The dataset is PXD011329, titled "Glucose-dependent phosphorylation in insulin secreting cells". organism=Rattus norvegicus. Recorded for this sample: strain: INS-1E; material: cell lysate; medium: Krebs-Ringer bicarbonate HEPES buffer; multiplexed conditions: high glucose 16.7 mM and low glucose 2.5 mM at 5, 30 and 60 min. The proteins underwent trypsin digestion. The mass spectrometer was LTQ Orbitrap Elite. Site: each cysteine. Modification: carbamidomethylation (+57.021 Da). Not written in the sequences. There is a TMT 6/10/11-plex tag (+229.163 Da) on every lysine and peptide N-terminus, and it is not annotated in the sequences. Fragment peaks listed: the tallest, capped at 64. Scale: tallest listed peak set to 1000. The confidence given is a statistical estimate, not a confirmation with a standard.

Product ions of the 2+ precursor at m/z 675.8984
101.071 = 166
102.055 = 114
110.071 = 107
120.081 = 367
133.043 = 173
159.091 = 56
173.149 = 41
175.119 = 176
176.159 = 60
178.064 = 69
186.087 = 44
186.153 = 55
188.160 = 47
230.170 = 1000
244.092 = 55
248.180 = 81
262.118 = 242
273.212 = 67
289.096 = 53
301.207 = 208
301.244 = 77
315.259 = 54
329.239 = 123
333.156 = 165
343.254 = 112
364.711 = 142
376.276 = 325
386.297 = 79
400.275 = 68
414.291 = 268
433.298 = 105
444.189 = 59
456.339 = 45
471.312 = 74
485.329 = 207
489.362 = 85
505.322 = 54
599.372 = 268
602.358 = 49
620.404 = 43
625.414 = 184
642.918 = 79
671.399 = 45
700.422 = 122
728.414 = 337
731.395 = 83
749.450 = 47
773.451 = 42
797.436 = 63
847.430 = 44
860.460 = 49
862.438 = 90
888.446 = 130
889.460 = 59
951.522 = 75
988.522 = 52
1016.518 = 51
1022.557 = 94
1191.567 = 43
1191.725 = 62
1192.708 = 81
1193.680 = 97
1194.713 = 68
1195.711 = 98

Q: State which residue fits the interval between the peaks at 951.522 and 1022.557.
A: Spacing 71.035 -> alanine (A), residue mass 71.037.

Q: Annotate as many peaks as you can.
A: 102.055 imm E, 230.170 whole tag, 301.244 a1, 329.239 b1, 376.276 y1, 400.275 b2, 471.312 b3, 489.362 y2, 602.358 b4, 620.404 y3, 731.395 b5, 749.450 y4, 862.438 b6, 951.522 y6, 1022.557 y7

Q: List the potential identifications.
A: VAAMEMLK, 99%